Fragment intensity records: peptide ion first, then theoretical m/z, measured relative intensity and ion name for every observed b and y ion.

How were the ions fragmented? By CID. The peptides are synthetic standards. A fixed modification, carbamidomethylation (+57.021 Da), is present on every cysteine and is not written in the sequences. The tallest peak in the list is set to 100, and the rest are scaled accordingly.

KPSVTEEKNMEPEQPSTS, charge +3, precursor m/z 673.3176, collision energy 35
207.098	1	y2
226.155	1	b2
257.155	1	b5^2+
294.130	1	y3
313.187	1	b3
321.676	1	b6^2+
386.198	1	b7^2+
391.182	20	y4
412.255	1	b4
450.245	1	b8^2+
513.303	1	b5
519.241	2	y5
572.787	5	b10^2+
624.282	6	y11^2+
637.308	68	b11^2+
642.346	6	b6
685.835	1	b12^2+
745.336	21	y7
750.356	7	b13^2+
753.325	1	y13^2+
771.388	1	b7
814.385	100	b14^2+
853.383	1	y15^2+
862.912	2	b15^2+
874.379	3	y8
899.483	3	b8
906.428	21	b16^2+
945.425	9	y17^2+
956.951	10	b17^2+
1005.419	1	y9
1013.526	1	b9
1119.462	1	y10
1144.567	1	b10
1247.557	1	y11
1273.609	1	b11
1370.662	1	b12

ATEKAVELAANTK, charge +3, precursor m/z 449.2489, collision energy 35
147.113	2	y1
173.092	9	b2
217.124	1	y4^2+
248.160	2	y2
251.137	1	b5^2+
252.642	14	y5^2+
300.671	7	b6^2+
302.135	2	b3
309.184	40	y6^2+
362.203	12	y3
365.193	38	b7^2+
373.706	8	y7^2+
421.735	56	b8^2+
423.240	4	y8^2+
430.230	15	b4
433.241	88	y4
457.253	27	b9^2+
458.759	3	y9^2+
492.772	7	b10^2+
501.267	6	b5
504.278	100	y5
522.806	6	y10^2+
549.793	17	b11^2+
587.327	45	y11^2+
600.317	29	b12^2+
600.335	29	b6
617.362	44	y6
637.851	11	y12^2+
729.378	60	b7
746.404	6	y7
842.462	15	b8
845.473	1	y8
913.499	1	b9
916.510	1	y9

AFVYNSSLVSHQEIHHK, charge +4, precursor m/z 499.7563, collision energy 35
147.113	1	y1
211.119	1	y3^2+
219.113	14	b2
264.477	1	y6^3+
267.661	1	y4^2+
284.172	1	y2
310.163	1	y7^3+
318.181	3	b3
339.174	1	y8^3+
372.197	1	y9^3+
396.212	1	y6^2+
409.891	2	y10^3+
421.231	1	y3
438.902	2	y11^3+
464.741	1	y7^2+
467.913	2	y12^3+
481.245	2	b4
508.257	2	y8^2+
534.315	1	y4
557.791	9	y9^2+
560.281	40	y14^3+
571.618	1	b15^3+
593.304	100	y15^3+
595.287	1	b5
603.301	1	b11^2+
614.333	8	y10^2+
617.304	1	b16^3+
642.327	4	y16^3+
657.849	5	y11^2+
663.357	1	y5
682.320	1	b6
701.365	2	y12^2+
731.852	1	b13^2+
758.387	12	y13^2+
769.352	1	b7
788.394	1	b14^2+
791.416	1	y6
839.918	2	y14^2+
882.436	1	b8
928.475	1	y7
981.504	1	b9
1015.507	1	y8
1068.536	1	b10
1205.595	1	b11

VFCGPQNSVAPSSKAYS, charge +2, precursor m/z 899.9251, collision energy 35
269.113	1	y2
340.150	1	y3
407.175	5	b3
455.237	1	y9^2+
464.196	1	b4
468.245	3	y4
555.277	4	y5
561.249	1	b5
642.309	5	y6
668.331	3	y13^2+
689.308	4	b6
696.841	3	y14^2+
730.354	1	b14^2+
739.362	100	y7
765.872	20	b15^2+
776.857	51	y15^2+
803.350	5	b7
810.399	47	y8
847.404	57	b16^2+
850.391	7	y16^2+
890.383	6	b8
909.468	3	y9
989.451	14	b9
996.500	8	y10
1060.488	35	b10
1110.543	6	y11
1157.541	1	b11
1238.601	1	y12
1244.573	2	b12
1331.605	2	b13
1335.654	6	y13
1392.675	16	y14
1459.700	2	b14
1530.737	2	b15
1552.706	2	y15
1693.800	1	b16

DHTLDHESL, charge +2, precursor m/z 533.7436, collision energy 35
219.134	13	y2
234.116	1	b4^2+
243.121	1	y4^2+
253.093	55	b2
300.635	1	y5^2+
348.177	3	y3
354.141	10	b3
360.159	15	b6^2+
424.680	61	b7^2+
467.225	26	b4
468.196	100	b8^2+
476.230	31	y8^2+
485.235	14	y4
582.252	14	b5
600.262	9	y5
713.346	17	y6
719.311	16	b6
814.394	48	y7
848.353	16	b7
935.385	3	b8

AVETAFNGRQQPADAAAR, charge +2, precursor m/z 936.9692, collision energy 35
300.155	1	b3
317.193	1	y3
388.230	69	y4
401.203	1	b4
464.236	1	y9^2+
472.240	1	b5
503.257	3	y5
542.286	1	y10^2+
570.797	2	y11^2+
574.294	1	y6
619.309	3	b6
627.819	1	y12^2+
671.347	21	y7
685.844	1	b13^2+
701.353	2	y13^2+
733.352	1	b7
736.871	3	y14^2+
743.358	1	b14^2+
778.876	4	b15^2+
787.395	43	y15^2+
790.373	1	b8
799.406	4	y8
814.395	1	b16^2+
849.913	1	b17^2+
851.916	2	y16^2+
901.451	2	y17^2+
946.474	4	b9
1074.533	4	b10
1083.565	1	y10
1140.587	1	y11
1202.591	17	b11
1254.630	1	y12
1299.644	1	b12
1370.681	3	b13
1401.698	1	y13
1485.708	100	b14
1556.745	3	b15
1573.783	1	y15
1627.782	1	b16
1698.819	7	b17

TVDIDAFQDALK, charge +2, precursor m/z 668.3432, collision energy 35
201.123	11	b2
260.197	3	y2
316.150	24	b3
331.234	3	y3
361.198	1	y6^2+
396.716	1	y7^2+
429.234	17	b4
446.261	14	y4
454.230	1	y8^2+
510.772	1	y9^2+
544.261	14	b5
568.285	8	y10^2+
574.320	18	y5
615.298	7	b6
617.819	4	y11^2+
721.388	31	y6
762.367	6	b7
792.425	26	y7
890.425	7	b8
907.452	80	y8
1005.452	3	b9
1020.536	20	y9
1076.490	4	b10
1135.563	100	y10
1189.573	6	b11
1234.631	1	y11

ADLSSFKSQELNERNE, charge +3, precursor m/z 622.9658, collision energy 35
187.071	2	b2
209.606	1	y3^2+
262.103	2	y2
274.127	1	y4^2+
300.155	11	b3
331.149	3	y5^2+
375.195	1	b7^2+
387.691	18	y6^2+
418.204	10	y3
418.711	10	b8^2+
474.219	6	b5
482.740	5	b9^2+
516.241	2	y8^2+
559.757	5	y9^2+
603.804	20	b11^2+
621.288	1	b6
661.290	62	y5
725.346	6	b13^2+
749.383	6	b7
774.374	12	y6
784.371	100	y13^2+
803.397	8	b14^2+
836.415	2	b8
840.913	53	y14^2+
860.418	21	b15^2+
898.427	8	y15^2+
903.417	8	y7
964.473	3	b9
1031.475	1	y8
1093.516	7	b10
1118.507	1	y9
1206.600	2	b11
1246.602	1	y10
1320.643	1	b12
1393.671	1	y11

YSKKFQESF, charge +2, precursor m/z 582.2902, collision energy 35
166.086	8	y1
251.103	20	b2
253.118	35	y2
254.150	3	b4^2+
379.198	11	b3
382.161	8	y3
391.713	3	b6^2+
456.235	18	b7^2+
457.243	57	y7^2+
499.751	100	b8^2+
500.759	81	y8^2+
507.293	20	b4
510.219	8	y4
654.361	25	b5
657.288	13	y5
782.420	37	b6
785.383	57	y6
911.462	41	b7
913.478	39	y7
998.494	9	b8
1000.510	17	y8

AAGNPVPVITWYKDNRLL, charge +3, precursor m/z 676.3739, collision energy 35
200.103	1	b3
201.147	1	y3^2+
245.186	1	y2
258.169	1	y4^2+
314.146	5	b4
379.730	1	y6^2+
401.287	1	y3
411.199	1	b5
461.261	1	y7^2+
510.267	1	b6
515.330	1	y4
554.301	1	y8^2+
604.825	4	y9^2+
607.320	1	b7
630.357	1	y5
661.367	3	y10^2+
706.388	1	b8
756.896	1	b14^2+
758.452	1	y6
759.427	14	y12^2+
808.962	3	y13^2+
819.472	2	b9
857.488	100	y14^2+
914.509	3	y15^2+
921.515	1	y7
943.020	8	y16^2+
948.510	5	b17^2+
978.539	1	y17^2+
1106.599	1	b11
1107.595	1	y8
1208.642	1	y9
1269.663	1	b12
1517.848	1	y12

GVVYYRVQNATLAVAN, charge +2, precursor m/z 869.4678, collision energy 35
256.166	1	b3
303.166	1	y3
374.203	2	y4
419.229	1	b4
483.264	1	b8^2+
487.287	1	y5
540.285	1	b9^2+
575.804	1	b10^2+
582.292	2	b5
588.335	2	y6
626.328	3	b11^2+
659.372	1	y7
660.357	2	y12^2+
682.870	8	b12^2+
718.388	78	b13^2+
738.393	6	b6
741.889	1	y13^2+
767.922	100	b14^2+
773.415	2	y8
791.423	1	y14^2+
803.441	43	b15^2+
837.462	6	b7
901.474	1	y9
965.520	8	b8
1000.542	1	y10
1079.563	4	b9
1150.600	10	b10
1156.643	1	y11
1251.648	4	b11
1319.707	1	y12
1364.732	11	b12
1435.769	5	b13
1482.770	1	y13
1534.838	1	b14

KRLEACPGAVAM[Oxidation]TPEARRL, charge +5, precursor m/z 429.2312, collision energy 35
132.102	1	y1
143.105	1	b2^2+
148.773	1	y3^3+
200.127	1	b5^3+
215.466	1	y5^3+
222.656	1	y3^2+
247.817	1	y6^3+
253.471	1	b6^3+
258.174	9	y4^2+
264.169	1	b4^2+
281.500	1	y7^3+
285.203	1	b2
285.822	2	b7^3+
288.203	1	y2
304.829	12	b8^3+
322.696	1	y5^2+
328.508	11	b9^3+
330.511	3	y8^3+
354.190	24	y9^3+
361.531	8	b10^3+
371.222	8	y6^2+
379.703	14	b6^2+
385.210	16	b11^3+
387.213	29	y10^3+
398.287	1	b3
410.892	5	y11^3+
421.746	14	y7^2+
429.899	1	y12^3+
434.222	1	b12^3+
456.740	37	b8^2+
462.250	1	y13^3+
467.904	3	b13^3+
492.258	91	b9^2+
495.263	43	y8^2+
500.255	1	b14^3+
527.330	1	b4
530.782	100	y9^2+
539.273	1	y15^3+
541.792	41	b10^2+
566.948	1	b16^3+
577.311	13	b11^2+
580.316	29	y10^2+
582.287	1	y16^3+
598.367	1	b5
615.835	9	y11^2+
618.982	1	b17^3+
644.346	1	y12^2+
644.384	1	y5
650.829	1	b12^2+
692.872	1	y13^2+
701.352	1	b13^2+
741.437	1	y6
758.398	1	b6
814.400	1	b15^2+
842.484	1	y7
855.451	1	b7
912.472	1	b8
983.509	1	b9

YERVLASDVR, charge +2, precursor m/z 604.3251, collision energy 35
175.119	2	y1
274.145	57	y5^2+
274.187	57	y2
293.113	1	b2
331.187	1	b5^2+
380.222	1	y7^2+
389.214	1	y3
410.222	1	b7^2+
449.214	1	b3
458.272	4	y8^2+
467.735	1	b8^2+
476.246	1	y4
517.269	1	b9^2+
522.793	1	y9^2+
547.283	1	y5
548.283	1	b4
660.367	2	y6
661.367	1	b5
732.404	1	b6
759.436	2	y7
819.436	1	b7
915.537	1	y8
934.463	100	b8
1033.531	2	b9

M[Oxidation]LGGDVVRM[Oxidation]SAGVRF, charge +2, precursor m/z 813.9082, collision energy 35
261.127	1	b2
318.148	1	b3
322.187	3	y2
375.170	1	b4
392.195	1	y7^2+
421.256	1	y3
470.245	1	y8^2+
478.277	4	y4
490.197	6	b5
496.239	6	b9^2+
519.779	2	y9^2+
539.755	1	b10^2+
549.314	5	y5
569.313	100	y10^2+
575.273	2	b11^2+
589.265	4	b6
603.784	4	b12^2+
626.827	4	y11^2+
636.346	7	y6
653.318	2	b13^2+
655.338	1	y12^2+
683.848	11	y13^2+
688.333	2	b7
731.369	33	b14^2+
740.390	83	y14^2+
844.435	5	b8
939.483	1	y8
991.470	3	b9
1038.551	1	y9
1078.502	9	b10
1137.620	4	y10
1149.539	3	b11
1206.561	2	b12
1252.647	1	y11
1305.629	2	b13
1366.690	1	y13